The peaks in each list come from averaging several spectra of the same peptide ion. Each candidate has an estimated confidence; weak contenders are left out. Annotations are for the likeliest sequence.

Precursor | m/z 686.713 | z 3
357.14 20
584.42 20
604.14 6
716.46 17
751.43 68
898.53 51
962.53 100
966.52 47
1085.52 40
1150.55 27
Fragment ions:
y7: 751.43
b10: 966.52
Rank 1: VAIVGLGWLGMPLAM[+15.9949]SLSAR
Estimated confidence: toss-up
Lower-ranked matches: none in contention

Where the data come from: Sample: Escherichia coli. Note that fragmentation was by HCD. Expect fragment mass errors of up to 0.5 m/z.